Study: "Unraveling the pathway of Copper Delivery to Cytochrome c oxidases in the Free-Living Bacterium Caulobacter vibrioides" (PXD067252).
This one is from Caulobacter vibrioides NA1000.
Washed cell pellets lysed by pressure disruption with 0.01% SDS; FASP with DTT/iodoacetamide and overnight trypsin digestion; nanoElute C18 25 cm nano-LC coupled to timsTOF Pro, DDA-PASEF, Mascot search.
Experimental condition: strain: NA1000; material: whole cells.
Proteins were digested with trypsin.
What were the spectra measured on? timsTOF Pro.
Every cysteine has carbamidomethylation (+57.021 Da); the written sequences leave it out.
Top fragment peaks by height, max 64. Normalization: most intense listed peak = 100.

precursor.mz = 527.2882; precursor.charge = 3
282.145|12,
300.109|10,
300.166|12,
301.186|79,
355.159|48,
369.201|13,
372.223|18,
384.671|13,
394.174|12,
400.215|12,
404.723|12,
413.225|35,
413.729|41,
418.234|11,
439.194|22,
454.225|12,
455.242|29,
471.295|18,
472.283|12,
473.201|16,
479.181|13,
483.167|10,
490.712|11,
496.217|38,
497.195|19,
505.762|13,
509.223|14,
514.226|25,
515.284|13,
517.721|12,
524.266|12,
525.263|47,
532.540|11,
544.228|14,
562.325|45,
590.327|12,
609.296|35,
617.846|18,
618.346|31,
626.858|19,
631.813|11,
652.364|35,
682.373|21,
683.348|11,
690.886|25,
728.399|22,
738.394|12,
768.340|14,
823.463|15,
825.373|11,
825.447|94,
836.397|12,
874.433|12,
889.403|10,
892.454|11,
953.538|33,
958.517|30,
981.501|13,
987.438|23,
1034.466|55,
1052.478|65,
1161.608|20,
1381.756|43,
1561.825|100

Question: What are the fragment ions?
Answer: [(301.186, "y3"), (355.159, "PGAE internal"), (369.201, "b7-H2O 2+"), (372.223, "y4"), (413.225, "y9 2+"), (439.194, "b4-H2O"), (454.225, "PGAEV internal"), (455.242, "b9 2+"), (471.295, "y5"), (496.217, "b5-H2O"), (497.195, "b5-NH3"), (514.226, "b5"), (525.263, "PGAEVA internal"), (562.325, "y12 2+"), (609.296, "b6-H2O"), (617.846, "y13-NH3 2+"), (631.813, "b13-NH3 2+"), (728.399, "y8"), (825.447, "y9"), (892.454, "b9-NH3"), (953.538, "y10")]

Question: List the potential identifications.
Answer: QAEQGLKPGAEVAPGK
Probability correct: 99%